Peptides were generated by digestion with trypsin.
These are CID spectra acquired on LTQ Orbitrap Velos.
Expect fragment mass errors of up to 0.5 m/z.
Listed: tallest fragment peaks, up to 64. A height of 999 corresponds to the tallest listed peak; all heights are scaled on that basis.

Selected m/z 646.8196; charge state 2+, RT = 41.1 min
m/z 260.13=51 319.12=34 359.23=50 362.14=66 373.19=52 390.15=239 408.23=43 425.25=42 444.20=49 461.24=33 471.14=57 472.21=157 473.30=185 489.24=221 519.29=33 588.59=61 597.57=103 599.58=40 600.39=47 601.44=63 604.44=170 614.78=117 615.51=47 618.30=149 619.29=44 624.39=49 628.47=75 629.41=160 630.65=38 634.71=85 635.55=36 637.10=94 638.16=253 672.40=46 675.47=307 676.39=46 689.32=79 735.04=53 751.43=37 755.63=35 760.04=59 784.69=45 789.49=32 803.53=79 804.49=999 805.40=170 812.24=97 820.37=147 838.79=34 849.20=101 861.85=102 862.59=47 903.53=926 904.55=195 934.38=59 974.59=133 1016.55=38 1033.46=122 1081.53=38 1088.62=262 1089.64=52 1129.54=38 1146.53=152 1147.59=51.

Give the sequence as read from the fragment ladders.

Precursor m/z 646.8196, charge 2+, neutral mass 1291.625 Da.

y ions read from the C-terminal end; the starting point is water plus a proton (19.018):
y2 260.13: +241.11 = perhaps K/Q + L/I (order unknown)
y3 359.23: +99.10 = V
y4 473.30: +114.07 = N
y5 604.44: +131.14 = M
y6 675.47: +71.03 = A
y7 804.49: +129.02 = E
y8 903.53: +99.04 = V
y9 974.59: +71.06 = A
y10 1088.62: +114.03 = N
Intact peptide (MH+) less the final y ion: 204.01 = perhaps C + T, or F + G, or G + M(+15.99) (order unknown)

The b series is read from the N-terminus and starts from a proton (1.007):
b? 319.12: +318.11 = a gap of unknown composition
b? 390.15: +71.03 = A
b? 489.24: +99.09 = V
b? 618.30: +129.06 = E
b? 689.32: +71.02 = A
b? 820.37: +131.05 = M
b? 934.38: +114.01 = N
b? 1033.46: +99.08 = V
b? 1146.53: +113.07 = L/I
From the end of the b ladder to the whole peptide (MH+, less water): 128.09 = K/Q

That gives <gap 204.01>NAVEAMNVL(K/Q); these steps do not settle the rest. L is written for L/I.

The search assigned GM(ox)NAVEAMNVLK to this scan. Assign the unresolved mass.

204.01: GM(ox), 204.057 by calculation
Whole peptide: calculated 1291.626 Da, measured 1291.625.

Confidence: 99%
Fragment assignments: y2 (260.13), y3 (359.23), y4 (473.30), y5 (604.44), y6 (675.47), y7 (804.49), y8 (903.53), y9 (974.59), y10 (1088.62), b3 (319.12), b4 (390.15), b5 (489.24), b6 (618.30), b7 (689.32), b8 (820.37), b9 (934.38), b10 (1033.46), b11 (1146.53), b4-NH3 (373.19), b5-H2O (471.14), b5-NH3 (472.21), b6-H2O (600.39), b7-NH3 (672.40), b11-NH3 (1129.54), a4 (362.14), a5 (461.24), p-H2O^2 (638.16), b6 isotope (619.29), y6 isotope (676.39), y7 isotope (805.40), y8 isotope (904.55), y10 isotope (1089.64), b11 isotope (1147.59)